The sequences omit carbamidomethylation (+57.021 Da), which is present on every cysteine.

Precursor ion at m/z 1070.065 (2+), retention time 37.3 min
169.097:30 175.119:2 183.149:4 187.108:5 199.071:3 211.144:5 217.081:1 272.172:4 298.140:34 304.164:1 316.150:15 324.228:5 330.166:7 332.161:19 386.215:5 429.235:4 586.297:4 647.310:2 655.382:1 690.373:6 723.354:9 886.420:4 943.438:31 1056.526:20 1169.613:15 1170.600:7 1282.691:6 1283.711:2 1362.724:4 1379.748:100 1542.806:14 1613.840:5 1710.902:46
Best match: VSELPAYPILLGYHAENPR
Match probability: 0.99
Mods: none; Backbone bonds with an ion: 16 of 18; Protein match: Heat shock protein (LMXM_18_1370, E9ARS1); Protein positions: 400-418; Measured neutral mass: 2138.115 Da; Residues whose order the peaks leave open: V1-S2, A15-E16
Identified fragments: 1379.748 -> y12 | 1710.902 -> y15 | 298.140 -> b3-H2O | 943.438 -> y8 | 169.097 -> b2-H2O | 1056.526 -> y9 | 332.161 -> internal-PAY | 1169.613 -> y10 | 316.150 -> b3 | 1542.806 -> y13 | 723.354 -> y6 | 330.166 -> internal-SEL | 1282.691 -> y11 | 690.373 -> y12 2+ | 211.144 -> internal-LP | 386.215 -> y3 | 187.108 -> b2 | 324.228 -> internal-PIL | 1613.840 -> y14 | 586.297 -> y5 | 272.172 -> y2 | 886.420 -> y7 | 183.149 -> internal-LP-CO | 429.235 -> b4 | 1362.724 -> y12-NH3 | 199.071 -> internal-SE-H2O | 175.119 -> y1 | 655.382 -> internal-PAYPIL | 217.081 -> internal-SE

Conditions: The sample material stems from Leishmania mexicana MHOM/GT/2001/U1103. Recorded for this sample: run type: fraction series; time: promastigote stage; material: deflagellated cell bodies; extract: detergent-soluble (1% octylglucoside supernatant); fraction: gel slice 3. Protease for the digest: trypsin. Acquired on Q Exactive.